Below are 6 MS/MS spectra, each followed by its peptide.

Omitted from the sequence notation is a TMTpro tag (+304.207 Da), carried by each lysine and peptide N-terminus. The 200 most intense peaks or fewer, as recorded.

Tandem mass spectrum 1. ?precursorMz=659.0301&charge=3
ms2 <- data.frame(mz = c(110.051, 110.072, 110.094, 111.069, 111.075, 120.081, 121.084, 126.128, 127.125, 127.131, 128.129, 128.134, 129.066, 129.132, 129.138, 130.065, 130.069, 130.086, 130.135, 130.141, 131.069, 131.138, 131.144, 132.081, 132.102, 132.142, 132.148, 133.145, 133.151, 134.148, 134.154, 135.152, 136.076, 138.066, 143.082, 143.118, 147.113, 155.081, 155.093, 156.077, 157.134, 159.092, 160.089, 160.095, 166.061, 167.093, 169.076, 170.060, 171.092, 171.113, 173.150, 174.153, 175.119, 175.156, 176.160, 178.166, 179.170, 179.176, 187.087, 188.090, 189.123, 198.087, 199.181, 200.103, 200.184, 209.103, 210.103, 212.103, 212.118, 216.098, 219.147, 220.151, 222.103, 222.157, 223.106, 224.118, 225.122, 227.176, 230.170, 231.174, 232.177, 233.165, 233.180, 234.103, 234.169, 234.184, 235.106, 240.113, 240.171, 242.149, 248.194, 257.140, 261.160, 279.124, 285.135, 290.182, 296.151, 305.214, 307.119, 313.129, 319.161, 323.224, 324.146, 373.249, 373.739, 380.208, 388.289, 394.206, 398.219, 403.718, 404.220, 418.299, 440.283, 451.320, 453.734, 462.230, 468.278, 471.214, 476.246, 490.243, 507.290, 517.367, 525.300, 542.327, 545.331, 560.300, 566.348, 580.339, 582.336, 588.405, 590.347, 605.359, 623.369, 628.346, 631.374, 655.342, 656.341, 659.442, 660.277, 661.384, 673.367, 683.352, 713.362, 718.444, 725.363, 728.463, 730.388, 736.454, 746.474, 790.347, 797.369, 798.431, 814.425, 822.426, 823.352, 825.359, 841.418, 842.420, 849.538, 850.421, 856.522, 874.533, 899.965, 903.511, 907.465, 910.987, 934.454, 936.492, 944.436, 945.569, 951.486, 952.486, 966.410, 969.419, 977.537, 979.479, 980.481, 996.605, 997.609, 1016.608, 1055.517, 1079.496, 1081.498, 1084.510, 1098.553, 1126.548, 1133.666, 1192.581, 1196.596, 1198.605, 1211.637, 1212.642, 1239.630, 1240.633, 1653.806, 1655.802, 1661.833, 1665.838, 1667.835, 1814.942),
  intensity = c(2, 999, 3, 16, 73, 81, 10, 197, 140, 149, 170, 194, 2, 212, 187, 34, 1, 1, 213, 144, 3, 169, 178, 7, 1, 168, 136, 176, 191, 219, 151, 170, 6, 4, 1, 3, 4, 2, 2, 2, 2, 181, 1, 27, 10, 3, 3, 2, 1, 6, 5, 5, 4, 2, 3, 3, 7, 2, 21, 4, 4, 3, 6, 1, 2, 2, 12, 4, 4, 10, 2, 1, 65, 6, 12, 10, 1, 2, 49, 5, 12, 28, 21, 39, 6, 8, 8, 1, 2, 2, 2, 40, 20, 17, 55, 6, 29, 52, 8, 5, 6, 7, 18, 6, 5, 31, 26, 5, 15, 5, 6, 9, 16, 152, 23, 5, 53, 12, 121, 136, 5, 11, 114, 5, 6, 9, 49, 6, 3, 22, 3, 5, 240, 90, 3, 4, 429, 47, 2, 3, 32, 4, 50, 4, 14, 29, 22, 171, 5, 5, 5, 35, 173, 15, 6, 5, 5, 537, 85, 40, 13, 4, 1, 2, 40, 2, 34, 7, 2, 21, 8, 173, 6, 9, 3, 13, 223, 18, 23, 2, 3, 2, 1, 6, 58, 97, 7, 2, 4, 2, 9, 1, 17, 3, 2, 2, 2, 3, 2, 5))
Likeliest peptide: YGMWHFLLGDK
Probability correct: 0.99
Elemental formula: C82[13C]14H141N17[15N]4O21S
Error: +0.1 ppm
Stretches of unproven order: none
Identified fragments: y1 at 451.320; y2 at 566.348; y3 at 623.369; y4 at 736.454; y5 at 849.538; y6 at 996.605; y7 at 1133.666; b1 at 468.278; b2 at 525.300; b3 at 656.341; b4 at 842.420; b5 at 979.479; b5^2 at 490.243; b6 at 1126.548; b7 at 1239.630; y3-H2O at 605.359; y4-H2O at 718.444; b2-H2O at 507.290; a1 at 440.283; a3 at 628.346; a4 at 814.425; a5 at 951.486; a6 at 1098.553; a7 at 1211.637; int. LG-CO at 143.118; int. LG at 171.113; int. LL-CO at 199.181; int. LL at 227.176; int. FL-CO at 233.165; int. HF-CO at 257.140; int. FL at 261.160; int. HF at 285.135; int. WH-CO at 296.151; int. WH at 324.146; int. HFL at 398.219; int. WHF at 471.214; H immonium at 110.072; F immonium at 120.081; Y immonium at 136.076; W immonium at 159.092; intact tag at 305.214; tag reporter at 126.128; tag reporter at 127.125; tag reporter at 127.131; tag reporter at 128.129; tag reporter at 128.134; tag reporter at 129.132; tag reporter at 129.138; tag reporter at 130.135; tag reporter at 130.141; tag reporter at 131.138; tag reporter at 131.144; tag reporter at 132.142; tag reporter at 132.148; tag reporter at 133.145; tag reporter at 133.151; tag reporter at 134.148; tag reporter at 134.154; tag reporter at 135.152; H immonium 13C at 111.075; F immonium 13C at 121.084; W immonium 13C at 160.095; int. LL-CO 13C at 200.184; int. FL-CO 13C at 234.169; a7 13C at 1212.642; b7 13C at 1240.633

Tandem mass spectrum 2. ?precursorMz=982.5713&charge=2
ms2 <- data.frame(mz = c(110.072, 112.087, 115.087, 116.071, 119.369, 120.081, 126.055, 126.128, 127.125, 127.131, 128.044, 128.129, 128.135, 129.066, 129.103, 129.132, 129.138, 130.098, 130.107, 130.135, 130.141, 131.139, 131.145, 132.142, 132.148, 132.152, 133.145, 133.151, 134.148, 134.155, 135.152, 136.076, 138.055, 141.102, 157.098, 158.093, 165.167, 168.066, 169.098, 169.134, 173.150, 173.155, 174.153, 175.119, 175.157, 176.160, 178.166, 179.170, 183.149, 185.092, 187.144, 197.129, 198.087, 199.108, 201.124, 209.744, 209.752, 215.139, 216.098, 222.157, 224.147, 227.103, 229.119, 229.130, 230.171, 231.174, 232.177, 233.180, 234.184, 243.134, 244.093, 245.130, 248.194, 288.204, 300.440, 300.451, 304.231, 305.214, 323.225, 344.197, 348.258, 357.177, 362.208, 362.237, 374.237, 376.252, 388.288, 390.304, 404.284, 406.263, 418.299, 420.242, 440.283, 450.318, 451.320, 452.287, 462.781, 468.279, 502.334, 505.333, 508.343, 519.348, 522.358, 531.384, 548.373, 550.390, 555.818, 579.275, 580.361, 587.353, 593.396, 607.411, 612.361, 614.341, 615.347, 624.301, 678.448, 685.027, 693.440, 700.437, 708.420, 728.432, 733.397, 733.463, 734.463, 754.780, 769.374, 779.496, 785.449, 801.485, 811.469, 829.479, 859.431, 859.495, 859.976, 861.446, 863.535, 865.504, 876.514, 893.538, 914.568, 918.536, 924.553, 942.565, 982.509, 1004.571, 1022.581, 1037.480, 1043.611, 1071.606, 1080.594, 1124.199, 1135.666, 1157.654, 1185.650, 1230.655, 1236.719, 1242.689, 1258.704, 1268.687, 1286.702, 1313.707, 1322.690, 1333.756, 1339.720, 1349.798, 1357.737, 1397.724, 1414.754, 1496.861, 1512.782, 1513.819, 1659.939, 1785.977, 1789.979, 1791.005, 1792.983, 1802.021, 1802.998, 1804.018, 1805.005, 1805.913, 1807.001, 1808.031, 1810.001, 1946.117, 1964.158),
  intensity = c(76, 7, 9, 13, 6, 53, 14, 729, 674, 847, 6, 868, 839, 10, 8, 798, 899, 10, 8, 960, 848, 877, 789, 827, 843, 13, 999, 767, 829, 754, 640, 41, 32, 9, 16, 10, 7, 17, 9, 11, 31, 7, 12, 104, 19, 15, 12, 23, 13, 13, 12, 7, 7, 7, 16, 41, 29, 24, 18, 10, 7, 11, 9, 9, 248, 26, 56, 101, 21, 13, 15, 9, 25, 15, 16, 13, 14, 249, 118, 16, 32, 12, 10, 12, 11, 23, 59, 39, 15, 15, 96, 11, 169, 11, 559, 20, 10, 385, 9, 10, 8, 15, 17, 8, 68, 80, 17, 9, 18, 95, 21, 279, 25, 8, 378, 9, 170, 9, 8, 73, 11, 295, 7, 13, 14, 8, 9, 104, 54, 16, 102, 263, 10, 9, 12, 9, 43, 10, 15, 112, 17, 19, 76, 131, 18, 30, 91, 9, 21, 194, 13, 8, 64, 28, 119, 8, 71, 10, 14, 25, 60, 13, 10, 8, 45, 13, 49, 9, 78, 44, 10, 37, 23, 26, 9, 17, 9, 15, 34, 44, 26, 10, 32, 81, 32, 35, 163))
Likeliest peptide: YFLTLENTAGVK
Probability correct: 0.99
Elemental formula: C79[13C]14H148N16[15N]4O25
Error: +0.2 ppm
Stretches of unproven order: none
Identified fragments: y1 at 451.320; y2 at 550.390; y3 at 607.411; y4 at 678.448; y5 at 779.496; y6 at 893.538; y7 at 1022.581; y8 at 1135.666; y9 at 1236.719; y10 at 1349.798; y11 at 1496.861; b1 at 468.279; b2 at 615.347; b3 at 728.432; b4 at 829.479; b5 at 942.565; b6 at 1071.606; b7 at 1185.650; b8 at 1286.702; b9 at 1357.737; b10 at 1414.754; b11 at 1513.819; y6-NH3 at 876.514; y7-H2O at 1004.571; b4-H2O at 811.469; b5-H2O at 924.553; b8-H2O at 1268.687; b9-H2O at 1339.720; b10-NH3 at 1397.724; a1 at 440.283; a2 at 587.353; a3 at 700.437; a4 at 801.485; a5 at 914.568; a6 at 1043.611; a7 at 1157.654; a8 at 1258.704; int. AG at 129.066; int. GV-CO at 129.103; int. GV at 157.098; int. LT-CO at 187.144; int. LT-H2O at 197.129; int. NT-H2O at 198.087; int. LT at 215.139; int. NT at 216.098; int. LE at 243.134; int. EN at 244.093; int. FLT-H2O at 344.197; int. LEN at 357.177; int. FLT at 362.208; F immonium at 120.081; Y immonium at 136.076; intact tag at 305.214; tag reporter at 126.128; tag reporter at 127.125; tag reporter at 127.131; tag reporter at 128.129; tag reporter at 128.135; tag reporter at 129.132; tag reporter at 129.138; tag reporter at 130.135; tag reporter at 130.141; tag reporter at 131.139; tag reporter at 131.145; tag reporter at 132.142; tag reporter at 132.148; tag reporter at 132.152; tag reporter at 133.145; tag reporter at 133.151; tag reporter at 134.148; tag reporter at 134.155; tag reporter at 135.152

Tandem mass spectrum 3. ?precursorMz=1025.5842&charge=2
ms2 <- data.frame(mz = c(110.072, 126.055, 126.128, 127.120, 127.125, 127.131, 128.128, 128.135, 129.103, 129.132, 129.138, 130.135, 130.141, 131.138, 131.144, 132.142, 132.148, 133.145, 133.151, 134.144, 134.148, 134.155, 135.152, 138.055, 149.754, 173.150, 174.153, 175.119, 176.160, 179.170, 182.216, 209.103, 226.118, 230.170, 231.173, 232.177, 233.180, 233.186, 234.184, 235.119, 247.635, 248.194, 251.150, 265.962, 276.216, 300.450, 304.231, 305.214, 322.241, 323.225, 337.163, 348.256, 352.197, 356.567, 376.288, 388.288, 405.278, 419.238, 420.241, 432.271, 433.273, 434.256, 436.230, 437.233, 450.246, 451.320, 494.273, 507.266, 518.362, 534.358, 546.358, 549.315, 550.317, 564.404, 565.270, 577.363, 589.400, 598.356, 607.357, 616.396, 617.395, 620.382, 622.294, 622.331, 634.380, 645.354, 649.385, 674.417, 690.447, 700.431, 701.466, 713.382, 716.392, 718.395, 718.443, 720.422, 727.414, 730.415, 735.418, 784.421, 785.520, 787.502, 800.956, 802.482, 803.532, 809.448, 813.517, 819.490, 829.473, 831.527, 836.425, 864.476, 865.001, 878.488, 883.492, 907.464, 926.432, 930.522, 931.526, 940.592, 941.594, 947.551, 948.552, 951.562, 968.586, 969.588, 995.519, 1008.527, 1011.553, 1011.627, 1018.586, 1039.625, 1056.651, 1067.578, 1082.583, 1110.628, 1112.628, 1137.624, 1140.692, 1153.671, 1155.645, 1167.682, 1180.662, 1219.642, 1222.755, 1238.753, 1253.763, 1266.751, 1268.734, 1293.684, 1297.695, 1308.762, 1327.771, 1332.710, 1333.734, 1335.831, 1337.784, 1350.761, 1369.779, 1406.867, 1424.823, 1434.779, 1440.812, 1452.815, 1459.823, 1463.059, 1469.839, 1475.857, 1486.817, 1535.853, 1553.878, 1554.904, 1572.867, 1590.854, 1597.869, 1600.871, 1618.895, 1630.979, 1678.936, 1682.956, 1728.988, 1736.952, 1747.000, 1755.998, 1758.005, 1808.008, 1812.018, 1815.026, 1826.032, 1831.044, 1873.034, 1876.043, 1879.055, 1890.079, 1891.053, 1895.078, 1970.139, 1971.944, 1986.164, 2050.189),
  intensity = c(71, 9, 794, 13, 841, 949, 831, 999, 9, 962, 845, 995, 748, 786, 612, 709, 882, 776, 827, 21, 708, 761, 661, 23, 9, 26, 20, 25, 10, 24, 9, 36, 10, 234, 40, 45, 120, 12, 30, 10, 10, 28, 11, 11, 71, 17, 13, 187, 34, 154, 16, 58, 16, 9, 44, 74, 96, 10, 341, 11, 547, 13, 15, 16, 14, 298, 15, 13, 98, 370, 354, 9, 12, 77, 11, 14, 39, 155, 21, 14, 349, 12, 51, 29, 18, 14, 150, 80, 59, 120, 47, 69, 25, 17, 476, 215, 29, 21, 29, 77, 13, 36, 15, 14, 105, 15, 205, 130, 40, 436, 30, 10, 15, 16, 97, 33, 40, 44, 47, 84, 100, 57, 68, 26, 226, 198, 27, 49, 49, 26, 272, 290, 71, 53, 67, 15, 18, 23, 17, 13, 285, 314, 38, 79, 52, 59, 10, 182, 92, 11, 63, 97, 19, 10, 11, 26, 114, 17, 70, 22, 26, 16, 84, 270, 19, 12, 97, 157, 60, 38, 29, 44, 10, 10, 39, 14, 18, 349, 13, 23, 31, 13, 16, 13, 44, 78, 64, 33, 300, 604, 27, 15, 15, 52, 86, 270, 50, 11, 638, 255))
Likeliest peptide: QIATLHAQVADM(ox)K
Probability correct: 0.99
Elemental formula: C77[13C]14H154N20[15N]4O26S
Error: +0.0 ppm
Stretches of unproven order: none
Identified fragments: y1 at 451.320; y2 at 598.356; y3 at 713.382; y4 at 784.421; y5 at 883.492; y6 at 1011.553; y7 at 1082.583; y8 at 1219.642; y12^2 at 809.448; b1 at 433.273; b2 at 546.358; b3 at 617.395; b4 at 718.443; b5 at 831.527; b6 at 968.586; b7 at 1039.625; b8 at 1167.682; b9 at 1266.751; b10 at 1337.784; b11 at 1452.815; y2-CH4SO at 534.358; y3-CH4SO at 649.385; y4-CH4SO at 720.422; y5-CH4SO at 819.490; y6-CH4SO at 947.551; y7-CH4SO at 1018.586; y8-CH4SO at 1155.645; y9-CH4SO at 1268.734; y10-CH4SO at 1369.779; y11-CH4SO at 1440.812; y12-NH3 at 1600.871; b4-H2O at 700.431; b5-H2O at 813.517; b6-NH3 at 951.562; b11-NH3^2 at 718.395; b12-CH4SO at 1535.853; a1 at 405.278; a2 at 518.362; a3 at 589.400; a4 at 690.447; a5 at 803.532; a6 at 940.592; a7 at 1011.627; a9 at 1238.753; a11 at 1424.823; int. HAQ at 337.163; int. TLH at 352.197; int. HAQV at 436.230; int. LHAQ at 450.246; H immonium at 110.072; intact tag at 305.214; tag reporter at 126.128; tag reporter at 127.120; tag reporter at 127.125; tag reporter at 127.131; tag reporter at 128.128; tag reporter at 128.135; tag reporter at 129.132; tag reporter at 129.138; tag reporter at 130.135; tag reporter at 130.141; tag reporter at 131.138; tag reporter at 131.144; tag reporter at 132.142; tag reporter at 132.148; tag reporter at 133.145; tag reporter at 133.151; tag reporter at 134.144; tag reporter at 134.148; tag reporter at 134.155; tag reporter at 135.152; a6 13C at 941.594; y6-CH4SO 13C at 948.552; b6 13C at 969.588

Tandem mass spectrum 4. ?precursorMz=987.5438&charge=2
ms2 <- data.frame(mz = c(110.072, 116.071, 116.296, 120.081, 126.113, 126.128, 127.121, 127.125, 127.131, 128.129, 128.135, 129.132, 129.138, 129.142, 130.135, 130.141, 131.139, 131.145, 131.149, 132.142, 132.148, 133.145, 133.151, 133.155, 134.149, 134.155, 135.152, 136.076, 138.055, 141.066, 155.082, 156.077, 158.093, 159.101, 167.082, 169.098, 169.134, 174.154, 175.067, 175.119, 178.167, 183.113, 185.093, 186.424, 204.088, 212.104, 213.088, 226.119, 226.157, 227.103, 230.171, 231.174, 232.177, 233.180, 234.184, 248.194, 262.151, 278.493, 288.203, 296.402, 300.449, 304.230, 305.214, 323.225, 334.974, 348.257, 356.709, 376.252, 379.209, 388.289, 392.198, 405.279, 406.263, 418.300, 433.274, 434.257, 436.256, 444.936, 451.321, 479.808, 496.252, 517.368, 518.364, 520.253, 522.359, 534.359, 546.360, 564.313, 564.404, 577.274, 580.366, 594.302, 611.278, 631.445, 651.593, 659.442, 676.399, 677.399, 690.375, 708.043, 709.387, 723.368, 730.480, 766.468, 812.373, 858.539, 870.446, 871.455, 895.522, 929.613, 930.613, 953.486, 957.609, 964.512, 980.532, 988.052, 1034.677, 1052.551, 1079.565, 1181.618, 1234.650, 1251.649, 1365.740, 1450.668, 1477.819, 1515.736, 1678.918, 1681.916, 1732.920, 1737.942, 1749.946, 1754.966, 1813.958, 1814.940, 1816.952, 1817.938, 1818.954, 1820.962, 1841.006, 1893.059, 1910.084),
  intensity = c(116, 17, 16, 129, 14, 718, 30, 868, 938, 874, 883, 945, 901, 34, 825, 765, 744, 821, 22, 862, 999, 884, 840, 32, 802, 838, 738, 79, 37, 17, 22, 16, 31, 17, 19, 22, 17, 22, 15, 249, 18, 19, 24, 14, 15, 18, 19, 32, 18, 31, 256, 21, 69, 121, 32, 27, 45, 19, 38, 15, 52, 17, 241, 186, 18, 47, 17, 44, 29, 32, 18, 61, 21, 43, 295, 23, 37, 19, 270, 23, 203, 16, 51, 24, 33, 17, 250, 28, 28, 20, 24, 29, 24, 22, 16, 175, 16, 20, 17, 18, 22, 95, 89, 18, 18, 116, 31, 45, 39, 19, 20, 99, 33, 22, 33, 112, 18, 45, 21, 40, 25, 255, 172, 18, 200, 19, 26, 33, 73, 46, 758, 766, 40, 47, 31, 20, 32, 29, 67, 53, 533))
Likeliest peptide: QLIAQVM(ox)LYSQGFR
Probability correct: 0.99
Elemental formula: C83[13C]7H145N21[15N]2O24S
Error: +0.1 ppm
Stretches of unproven order: L8-Y9, S10-Q11, G12-F13
Identified fragments: y1 at 175.119; y3 at 379.209; y5 at 594.302; y7 at 870.446; b1 at 433.274; b2 at 546.360; b3 at 659.442; b4 at 730.480; b5 at 858.539; b6 at 957.609; y1-NH3 at 158.093; y5-NH3 at 577.274; y8-CH4SO at 953.486; y9-CH4SO at 1052.551; y11-CH4SO at 1251.649; y13-CH4SO at 1477.819; a1 at 405.279; a2 at 518.364; a3 at 631.445; a6 at 929.613; F immonium at 120.081; Y immonium at 136.076; intact tag at 305.214; tag reporter at 126.128; tag reporter at 127.121; tag reporter at 127.125; tag reporter at 127.131; tag reporter at 128.129; tag reporter at 128.135; tag reporter at 129.132; tag reporter at 129.138; tag reporter at 129.142; tag reporter at 130.135; tag reporter at 130.141; tag reporter at 131.139; tag reporter at 131.145; tag reporter at 131.149; tag reporter at 132.142; tag reporter at 132.148; tag reporter at 133.145; tag reporter at 133.151; tag reporter at 133.155; tag reporter at 134.149; tag reporter at 134.155; tag reporter at 135.152; a6 13C at 930.613

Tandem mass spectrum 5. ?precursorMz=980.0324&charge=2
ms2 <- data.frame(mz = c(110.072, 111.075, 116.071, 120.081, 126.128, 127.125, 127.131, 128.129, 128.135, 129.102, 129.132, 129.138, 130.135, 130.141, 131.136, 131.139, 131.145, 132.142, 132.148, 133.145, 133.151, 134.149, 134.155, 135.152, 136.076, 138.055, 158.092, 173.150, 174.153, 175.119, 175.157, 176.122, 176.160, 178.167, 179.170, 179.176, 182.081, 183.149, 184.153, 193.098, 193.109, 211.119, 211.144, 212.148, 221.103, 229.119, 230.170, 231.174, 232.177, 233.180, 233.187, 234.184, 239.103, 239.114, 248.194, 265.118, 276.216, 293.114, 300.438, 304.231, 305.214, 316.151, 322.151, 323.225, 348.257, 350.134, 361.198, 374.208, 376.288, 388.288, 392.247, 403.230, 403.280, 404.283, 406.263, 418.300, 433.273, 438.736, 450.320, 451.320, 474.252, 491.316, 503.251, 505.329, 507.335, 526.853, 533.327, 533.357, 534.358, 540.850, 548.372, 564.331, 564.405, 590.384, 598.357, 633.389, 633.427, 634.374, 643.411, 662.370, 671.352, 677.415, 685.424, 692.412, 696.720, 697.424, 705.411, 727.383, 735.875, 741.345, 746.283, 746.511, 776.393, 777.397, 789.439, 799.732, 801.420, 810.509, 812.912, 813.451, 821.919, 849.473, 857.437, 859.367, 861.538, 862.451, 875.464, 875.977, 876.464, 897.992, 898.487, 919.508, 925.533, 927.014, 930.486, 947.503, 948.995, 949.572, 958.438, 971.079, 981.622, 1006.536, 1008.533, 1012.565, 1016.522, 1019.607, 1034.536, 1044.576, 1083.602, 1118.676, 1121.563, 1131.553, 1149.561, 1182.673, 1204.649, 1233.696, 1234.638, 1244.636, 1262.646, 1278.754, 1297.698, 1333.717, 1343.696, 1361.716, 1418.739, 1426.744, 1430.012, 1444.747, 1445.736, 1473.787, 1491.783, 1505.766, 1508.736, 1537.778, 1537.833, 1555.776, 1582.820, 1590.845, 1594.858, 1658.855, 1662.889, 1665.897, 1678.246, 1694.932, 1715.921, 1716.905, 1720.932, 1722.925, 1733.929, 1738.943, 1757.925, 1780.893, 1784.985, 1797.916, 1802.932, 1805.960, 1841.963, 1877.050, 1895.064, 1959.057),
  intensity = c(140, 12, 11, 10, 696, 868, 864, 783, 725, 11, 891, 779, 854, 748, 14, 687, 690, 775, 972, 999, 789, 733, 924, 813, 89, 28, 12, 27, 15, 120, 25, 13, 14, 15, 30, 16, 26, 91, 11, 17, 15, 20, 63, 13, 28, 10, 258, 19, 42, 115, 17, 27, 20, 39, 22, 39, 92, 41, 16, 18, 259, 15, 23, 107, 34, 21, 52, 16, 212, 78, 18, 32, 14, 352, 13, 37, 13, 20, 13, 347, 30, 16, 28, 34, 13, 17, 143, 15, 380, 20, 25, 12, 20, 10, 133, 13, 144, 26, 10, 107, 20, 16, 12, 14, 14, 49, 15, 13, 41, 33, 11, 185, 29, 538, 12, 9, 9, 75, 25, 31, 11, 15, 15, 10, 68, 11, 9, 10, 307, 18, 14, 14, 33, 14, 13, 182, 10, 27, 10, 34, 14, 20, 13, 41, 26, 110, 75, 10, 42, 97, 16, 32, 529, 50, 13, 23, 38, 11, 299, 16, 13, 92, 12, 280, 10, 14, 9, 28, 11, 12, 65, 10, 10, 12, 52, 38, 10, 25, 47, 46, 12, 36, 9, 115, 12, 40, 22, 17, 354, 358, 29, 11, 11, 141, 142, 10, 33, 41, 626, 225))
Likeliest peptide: VEEDVASDLVM(ox)K
Probability correct: 0.99
Elemental formula: C72[13C]14H145N15[15N]4O29S
Error: -1.3 ppm
Stretches of unproven order: none
Identified fragments: y1 at 451.320; y2 at 598.357; y3 at 697.424; y4 at 810.509; y5 at 925.533; y6 at 1012.565; y7 at 1083.602; y8 at 1182.673; y9 at 1297.698; y10 at 1426.744; y11 at 1555.776; b1 at 404.283; b2 at 533.327; b3 at 662.370; b4 at 777.397; b5 at 876.464; b6 at 947.503; b7 at 1034.536; b8 at 1149.561; b9 at 1262.646; b10 at 1361.716; b11 at 1508.736; y2-CH4SO at 534.358; y3-CH4SO at 633.427; y4-CH4SO at 746.511; y5-CH4SO at 861.538; y7-CH4SO at 1019.607; y8-CH4SO at 1118.676; y9-CH4SO at 1233.696; y11-CH4SO at 1491.783; y11-H2O at 1537.778; b7-H2O at 1016.522; b8-H2O at 1131.553; b9-H2O at 1244.636; b10-H2O at 1343.696; b11-CH4SO at 1444.747; a1 at 376.288; a2 at 505.329; a3 at 634.374; a6 at 919.508; a7 at 1006.536; a8 at 1121.563; a10 at 1333.717; parent at 1959.057; int. SDL at 316.151; intact tag at 305.214; tag reporter at 126.128; tag reporter at 127.125; tag reporter at 127.131; tag reporter at 128.129; tag reporter at 128.135; tag reporter at 129.132; tag reporter at 129.138; tag reporter at 130.135; tag reporter at 130.141; tag reporter at 131.136; tag reporter at 131.139; tag reporter at 131.145; tag reporter at 132.142; tag reporter at 132.148; tag reporter at 133.145; tag reporter at 133.151; tag reporter at 134.149; tag reporter at 134.155; tag reporter at 135.152

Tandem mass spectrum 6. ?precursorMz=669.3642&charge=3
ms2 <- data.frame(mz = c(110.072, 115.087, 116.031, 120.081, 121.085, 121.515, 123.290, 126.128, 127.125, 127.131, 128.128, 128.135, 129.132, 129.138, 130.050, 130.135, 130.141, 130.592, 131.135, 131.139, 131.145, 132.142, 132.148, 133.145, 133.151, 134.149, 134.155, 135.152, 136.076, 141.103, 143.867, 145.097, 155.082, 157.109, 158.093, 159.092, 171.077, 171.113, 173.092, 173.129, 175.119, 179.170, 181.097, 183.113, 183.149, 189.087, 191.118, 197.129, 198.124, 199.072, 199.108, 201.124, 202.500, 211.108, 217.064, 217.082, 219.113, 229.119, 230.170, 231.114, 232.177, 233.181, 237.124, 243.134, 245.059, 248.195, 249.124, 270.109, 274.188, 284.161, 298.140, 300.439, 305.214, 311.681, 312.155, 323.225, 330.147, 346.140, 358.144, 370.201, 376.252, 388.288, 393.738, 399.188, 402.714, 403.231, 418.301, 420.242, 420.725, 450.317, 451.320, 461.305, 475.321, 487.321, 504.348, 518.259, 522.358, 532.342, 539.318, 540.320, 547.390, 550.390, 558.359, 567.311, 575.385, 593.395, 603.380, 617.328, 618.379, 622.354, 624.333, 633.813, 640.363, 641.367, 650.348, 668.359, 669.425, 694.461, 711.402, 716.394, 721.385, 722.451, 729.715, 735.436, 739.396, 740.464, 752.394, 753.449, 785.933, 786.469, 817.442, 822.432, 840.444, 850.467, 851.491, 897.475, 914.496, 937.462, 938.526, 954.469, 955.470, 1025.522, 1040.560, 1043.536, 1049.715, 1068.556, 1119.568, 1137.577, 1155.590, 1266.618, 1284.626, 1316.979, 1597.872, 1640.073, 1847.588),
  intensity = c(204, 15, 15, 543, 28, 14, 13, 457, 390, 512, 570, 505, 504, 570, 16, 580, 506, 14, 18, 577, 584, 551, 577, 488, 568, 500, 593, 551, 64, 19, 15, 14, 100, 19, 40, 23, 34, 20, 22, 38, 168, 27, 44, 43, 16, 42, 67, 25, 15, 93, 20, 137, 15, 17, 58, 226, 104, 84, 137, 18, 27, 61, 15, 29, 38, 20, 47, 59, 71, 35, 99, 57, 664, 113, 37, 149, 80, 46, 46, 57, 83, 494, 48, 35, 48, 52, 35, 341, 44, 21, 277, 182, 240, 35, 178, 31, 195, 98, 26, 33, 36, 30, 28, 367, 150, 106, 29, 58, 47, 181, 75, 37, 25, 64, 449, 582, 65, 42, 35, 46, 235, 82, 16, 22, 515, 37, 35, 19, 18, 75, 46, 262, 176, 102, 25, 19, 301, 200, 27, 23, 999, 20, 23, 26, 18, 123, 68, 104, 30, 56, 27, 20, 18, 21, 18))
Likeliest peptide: AVM(ox)IDLEPTVVDEVR
Probability correct: 0.90
Elemental formula: C81[13C]7H149N19[15N]2O29S
Error: -0.9 ppm
Stretches of unproven order: none
Identified fragments: y1 at 175.119; y2 at 274.188; y3 at 403.231; y4 at 518.259; y5 at 617.328; y6 at 716.394; y7 at 817.442; y8 at 914.496; y9 at 1043.536; b1 at 376.252; b2 at 475.321; b3 at 622.354; b4 at 735.436; b5 at 850.467; y1-H2O at 157.109; y1-NH3 at 158.093; y8-NH3 at 897.475; y9-H2O at 1025.522; b3-CH4SO at 558.359; b5-CH4SO at 786.469; intact tag at 305.214; tag reporter at 126.128; tag reporter at 127.125; tag reporter at 127.131; tag reporter at 128.128; tag reporter at 128.135; tag reporter at 129.132; tag reporter at 129.138; tag reporter at 130.135; tag reporter at 130.141; tag reporter at 131.135; tag reporter at 131.139; tag reporter at 131.145; tag reporter at 132.142; tag reporter at 132.148; tag reporter at 133.145; tag reporter at 133.151; tag reporter at 134.149; tag reporter at 134.155; tag reporter at 135.152

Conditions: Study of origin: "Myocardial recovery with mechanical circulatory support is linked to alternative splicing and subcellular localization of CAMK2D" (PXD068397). Species: Homo sapiens. The proteins underwent trypsin digestion. Spectra from Q Exactive HF-X. Fragment peaks have been charge-reduced to 1+ wherever their charge could be determined.